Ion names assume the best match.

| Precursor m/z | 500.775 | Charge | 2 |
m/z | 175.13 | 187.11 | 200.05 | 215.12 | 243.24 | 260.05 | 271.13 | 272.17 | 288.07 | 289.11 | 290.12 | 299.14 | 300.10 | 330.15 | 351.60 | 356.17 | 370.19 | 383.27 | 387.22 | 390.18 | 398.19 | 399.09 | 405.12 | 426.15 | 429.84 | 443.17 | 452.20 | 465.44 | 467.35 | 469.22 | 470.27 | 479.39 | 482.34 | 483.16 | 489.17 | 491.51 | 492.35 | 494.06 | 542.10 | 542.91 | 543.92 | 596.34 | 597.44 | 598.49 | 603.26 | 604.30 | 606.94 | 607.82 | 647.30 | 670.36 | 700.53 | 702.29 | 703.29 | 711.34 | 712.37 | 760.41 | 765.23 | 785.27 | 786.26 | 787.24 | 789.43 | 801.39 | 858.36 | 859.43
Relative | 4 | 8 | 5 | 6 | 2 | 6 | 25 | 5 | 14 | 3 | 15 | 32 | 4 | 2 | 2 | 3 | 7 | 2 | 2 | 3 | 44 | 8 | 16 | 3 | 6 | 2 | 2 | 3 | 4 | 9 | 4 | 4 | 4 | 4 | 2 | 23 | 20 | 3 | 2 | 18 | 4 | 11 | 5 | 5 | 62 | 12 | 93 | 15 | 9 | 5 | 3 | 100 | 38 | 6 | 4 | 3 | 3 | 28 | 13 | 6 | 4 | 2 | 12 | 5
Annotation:
175.13  y(1)
290.12  y(2)
405.12  y(3)
603.26  y(5)
702.29  y(6)
351.60  y(6)++
801.39  y(7)
858.36  y(8)
200.05  b(3)
299.14  b(4)
398.19  b(5)
596.34  b(7)
711.34  b(8)
387.22  y(3)-H2O
271.13  a(4)
370.19  a(5)
469.22  a(6)
491.51  p-H2O++
399.09  b(5) isotope
597.44  b(7) isotope
604.30  y(5) isotope
703.29  y(6) isotope
859.43  y(8) isotope
Putative peptide: AAGVVVVDDR
Confidence in the match: very high
Calculated mass: 999.5349 Da
Bond coverage: 7 of 9
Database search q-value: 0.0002
Protein match: aspartate-semialdehyde dehydrogenase (KP509_32G002900, A0A8T2QSM0)
Location: 321-330
Species: Ceratopteris richardii
Observed mass: 999.535 Da
Order not shown by the fragments: none

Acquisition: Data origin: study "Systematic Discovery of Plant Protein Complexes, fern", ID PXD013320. The specimen is from Ceratopteris richardii. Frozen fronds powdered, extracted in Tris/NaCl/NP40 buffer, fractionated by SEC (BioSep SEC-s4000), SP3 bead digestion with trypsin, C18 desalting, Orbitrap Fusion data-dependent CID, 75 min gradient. Conditions of this sample: run type: fraction series; material: frond extract; extract: native extract, size exclusion chromatography. Digested with trypsin. Instrument: Orbitrap Fusion. Fragment tolerance: 0.5 m/z.